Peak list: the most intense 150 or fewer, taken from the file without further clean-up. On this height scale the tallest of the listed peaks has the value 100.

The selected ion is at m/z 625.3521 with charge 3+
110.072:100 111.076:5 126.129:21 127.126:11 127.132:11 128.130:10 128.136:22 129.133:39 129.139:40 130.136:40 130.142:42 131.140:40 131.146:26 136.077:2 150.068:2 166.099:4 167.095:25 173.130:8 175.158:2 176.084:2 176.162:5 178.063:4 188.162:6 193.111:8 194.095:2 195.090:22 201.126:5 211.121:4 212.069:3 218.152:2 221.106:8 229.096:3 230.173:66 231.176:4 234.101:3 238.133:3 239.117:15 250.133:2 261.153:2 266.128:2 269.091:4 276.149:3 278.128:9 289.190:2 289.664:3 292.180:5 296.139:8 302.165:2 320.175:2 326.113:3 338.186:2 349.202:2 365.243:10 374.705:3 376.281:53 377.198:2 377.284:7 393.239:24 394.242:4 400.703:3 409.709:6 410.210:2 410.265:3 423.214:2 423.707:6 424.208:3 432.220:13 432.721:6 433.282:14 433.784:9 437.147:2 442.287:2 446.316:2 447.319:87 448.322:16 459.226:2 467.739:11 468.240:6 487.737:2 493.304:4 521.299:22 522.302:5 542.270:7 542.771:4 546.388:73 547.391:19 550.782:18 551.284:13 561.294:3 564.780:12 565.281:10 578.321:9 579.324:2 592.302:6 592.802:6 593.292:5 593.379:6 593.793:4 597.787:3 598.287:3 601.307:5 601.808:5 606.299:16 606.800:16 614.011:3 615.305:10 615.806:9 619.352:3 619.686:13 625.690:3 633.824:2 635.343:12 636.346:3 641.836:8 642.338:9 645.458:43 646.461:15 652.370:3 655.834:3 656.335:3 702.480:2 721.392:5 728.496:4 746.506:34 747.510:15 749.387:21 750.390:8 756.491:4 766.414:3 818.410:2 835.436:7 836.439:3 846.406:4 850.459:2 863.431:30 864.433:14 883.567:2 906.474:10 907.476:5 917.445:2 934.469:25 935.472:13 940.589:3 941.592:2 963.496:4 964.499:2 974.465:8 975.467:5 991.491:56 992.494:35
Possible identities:
* [TMT6plex]-YQGGNNAGHTVVAK[TMT6plex], secure
Precursor mass error: +7.1 ppm
Bonds covered: 13 of 13
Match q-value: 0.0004
Protein: Adenylosuccinate synthetase (purA, B8G0I5)
Residues: 33-46
Taxon: Desulfitobacterium hafniense
Order not shown by the fragments: none
Fragment annotation:
ion	m/z
H immonium	110.072
y2	447.319
y3	546.388
cleaved tag	230.173
b8	991.491
y1	376.281
y4	645.458
reporter	130.142
reporter	130.136
reporter	129.139
reporter	131.140
reporter	129.133
b8 M+1	992.494
y5	746.506
b6	863.431
reporter	131.146
int GH-CO	167.095
b7	934.469
b1	393.239
int GH	195.090
reporter	128.136
b2	521.299
b5	749.387
reporter	126.129
y3 M+1	547.391
b10-H2O++	606.299
b10-H2O++ M+1	606.800
y2 M+1	448.322
y5 M+1	747.510
int HT	239.117
y4 M+1	646.461
b6 M+1	864.433
y6-H2O++	433.282
b7 M+1	935.472
prec-NH3+++	619.686
b9++	564.780
b4	635.343
reporter	127.126
reporter	127.132
b9++ M+1	565.281
a7	906.474
a1	365.243
reporter	128.130
b10++	615.305
b3	578.321
b10++ M+1	615.806
y6-H2O++ M+1	433.784
int GHT-H2O	278.128
int GHT	296.139
b5 M+1	750.390
b8-NH3	974.465
int HT-H2O	221.106
int TV-CO	173.130
y1 M+1	377.284
a6	835.436
int TV	201.126
a7 M+1	907.476
a5	721.392
b2 M+1	522.302
H immonium M+1	111.076
b8-NH3 M+1	975.467
cleaved tag M+1	231.176
a2	493.304
b1 M+1	394.242
a8	963.496
int HT-CO	211.121
y5-H2O	728.496
b6-NH3	846.406
b4 M+1	636.346
b11-H2O++ M+1	656.335
y7	940.589
int NN	229.096
prec-H2O+++	619.352
a6 M+1	836.439
b11-H2O++	655.834
b3-NH3	561.294
b3 M+1	579.324
y6	883.567
y6++	442.287
int AGH	266.128
b7-NH3	917.445
y7 M+1	941.592
int HTV	338.186
Y immonium	136.077
int HTV-H2O	320.175
a8 M+1	964.499

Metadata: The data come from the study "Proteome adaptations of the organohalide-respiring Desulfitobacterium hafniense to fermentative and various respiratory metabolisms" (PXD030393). Organism(s): Desulfitobacterium hafniense DCB-2. Sample details: strain: DCB-2; material: cells; extract: OFF-Gel peptide fraction; fraction: 12. The proteins underwent trypsin digestion. Tandem mass spectra were obtained on Orbitrap Fusion Lumos by means of HCD fragmentation.